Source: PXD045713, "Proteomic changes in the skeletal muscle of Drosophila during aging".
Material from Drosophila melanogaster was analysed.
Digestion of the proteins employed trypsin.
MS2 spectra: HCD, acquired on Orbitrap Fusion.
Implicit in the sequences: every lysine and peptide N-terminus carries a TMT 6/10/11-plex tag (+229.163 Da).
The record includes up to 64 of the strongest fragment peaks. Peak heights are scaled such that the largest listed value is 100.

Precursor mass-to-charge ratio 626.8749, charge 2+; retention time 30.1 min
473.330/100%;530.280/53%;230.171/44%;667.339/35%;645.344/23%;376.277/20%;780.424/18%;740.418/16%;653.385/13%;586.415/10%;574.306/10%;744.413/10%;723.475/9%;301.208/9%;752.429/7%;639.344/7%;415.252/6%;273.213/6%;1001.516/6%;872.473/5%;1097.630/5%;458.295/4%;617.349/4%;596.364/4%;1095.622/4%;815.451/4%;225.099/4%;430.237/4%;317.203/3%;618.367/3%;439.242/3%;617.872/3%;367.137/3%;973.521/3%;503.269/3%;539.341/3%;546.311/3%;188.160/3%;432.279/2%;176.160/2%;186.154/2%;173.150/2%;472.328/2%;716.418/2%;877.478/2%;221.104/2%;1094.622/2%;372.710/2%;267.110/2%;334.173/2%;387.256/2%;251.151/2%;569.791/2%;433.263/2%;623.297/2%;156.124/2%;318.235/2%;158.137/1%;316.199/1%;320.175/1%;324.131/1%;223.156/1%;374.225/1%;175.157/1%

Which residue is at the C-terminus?
That is lysine (K).

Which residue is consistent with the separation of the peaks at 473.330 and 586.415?
The spacing of 113.085 matches leucine or isoleucine (L/I), whose residue mass is 113.084.

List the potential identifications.
ANDHLPK
Certainty: confident

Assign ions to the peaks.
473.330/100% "y2";530.280/53% "b3";230.171/44% "intact tag";667.339/35% "b4";645.344/23% "?";376.277/20% "y1";780.424/18% "b5";740.418/16% "?";653.385/13% "?";586.415/10% "y3";574.306/10% "?";744.413/10% "?";723.475/9% "y4";301.208/9% "b1";752.429/7% "a5";639.344/7% "a4";415.252/6% "b2";273.213/6% "a1";1001.516/6% "?";872.473/5% "?";1097.630/5% "?";458.295/4% "?";617.349/4% "?";596.364/4% "?";1095.622/4% "?";815.451/4% "?";225.099/4% "?";430.237/4% "b6-H2O++";317.203/3% "?";618.367/3% "precursor-NH3++";439.242/3% "b6++";617.872/3% "precursor-H2O++";367.137/3% "internal NDH";973.521/3% "?";503.269/3% "?";539.341/3% "?";546.311/3% "?";188.160/3% "?";432.279/2% "?";176.160/2% "?";186.154/2% "?";173.150/2% "?";472.328/2% "?";716.418/2% "?";877.478/2% "b6";221.104/2% "?";1094.622/2% "?";372.710/2% "?";267.110/2% "?";334.173/2% "b4++";387.256/2% "a2";251.151/2% "internal HL";569.791/2% "?";433.263/2% "?";623.297/2% "?";156.124/2% "?";318.235/2% "?";158.137/1% "?";316.199/1% "?";320.175/1% "?";324.131/1% "?";223.156/1% "internal HL-CO";374.225/1% "?";175.157/1% "?"

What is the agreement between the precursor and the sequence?
The deviation from the calculated m/z of 626.8743 is +0.9 ppm.

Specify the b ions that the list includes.
b1, b2, b3, b4, b5 and b6.